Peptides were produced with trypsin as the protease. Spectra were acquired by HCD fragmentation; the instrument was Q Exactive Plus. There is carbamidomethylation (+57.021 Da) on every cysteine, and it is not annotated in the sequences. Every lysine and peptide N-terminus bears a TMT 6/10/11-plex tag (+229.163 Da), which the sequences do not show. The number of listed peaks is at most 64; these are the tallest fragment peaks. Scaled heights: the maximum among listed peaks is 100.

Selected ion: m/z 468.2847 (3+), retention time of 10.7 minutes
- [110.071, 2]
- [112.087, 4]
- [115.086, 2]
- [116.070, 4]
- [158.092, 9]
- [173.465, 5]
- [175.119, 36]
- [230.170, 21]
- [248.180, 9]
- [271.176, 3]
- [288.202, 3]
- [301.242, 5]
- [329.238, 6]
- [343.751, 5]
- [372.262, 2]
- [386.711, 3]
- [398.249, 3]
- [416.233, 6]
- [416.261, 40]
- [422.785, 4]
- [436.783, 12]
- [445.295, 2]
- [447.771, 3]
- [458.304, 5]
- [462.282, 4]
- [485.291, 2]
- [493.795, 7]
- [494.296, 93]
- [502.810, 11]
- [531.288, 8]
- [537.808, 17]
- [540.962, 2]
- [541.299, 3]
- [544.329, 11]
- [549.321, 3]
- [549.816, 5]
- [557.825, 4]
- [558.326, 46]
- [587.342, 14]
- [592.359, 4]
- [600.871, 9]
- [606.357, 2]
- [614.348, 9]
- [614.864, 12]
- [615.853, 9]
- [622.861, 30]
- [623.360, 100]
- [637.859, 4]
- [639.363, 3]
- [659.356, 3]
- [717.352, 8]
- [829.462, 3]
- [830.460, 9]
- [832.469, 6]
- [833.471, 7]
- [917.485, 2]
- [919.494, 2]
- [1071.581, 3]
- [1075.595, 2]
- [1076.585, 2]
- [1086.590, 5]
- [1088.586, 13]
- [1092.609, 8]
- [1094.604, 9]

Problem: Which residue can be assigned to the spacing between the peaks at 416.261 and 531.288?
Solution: Gap of 115.027 observed, consistent with residue mass 115.027 for aspartate (D).

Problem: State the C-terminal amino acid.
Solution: Arginine, symbol R.

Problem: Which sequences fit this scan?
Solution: VKGEDQLR (very strong)

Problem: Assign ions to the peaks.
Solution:
m/z 175.119: y1+
m/z 288.202: y2+
m/z 416.261: y3+
m/z 531.288: y4+
m/z 717.352: y6+
m/z 537.808: y7++
m/z 329.238: b1+
m/z 343.751: b2++
m/z 372.262: b3++
m/z 436.783: b4++
m/z 494.296: b5++
m/z 558.326: b6++
m/z 614.864: b7++
m/z 158.092: y1-NH3+
m/z 271.176: y2-NH3+
m/z 398.249: y3-H2O+
m/z 485.291: b5-H2O++
m/z 549.321: b6-H2O++
m/z 549.816: b6-NH3++
m/z 606.357: b7-NH3++
m/z 301.242: a1+
m/z 462.282: prec-H2O+++
m/z 544.329: internal KGE
m/z 659.356: internal KGED
m/z 112.087: Imm-R-NH3
m/z 230.170: tag ion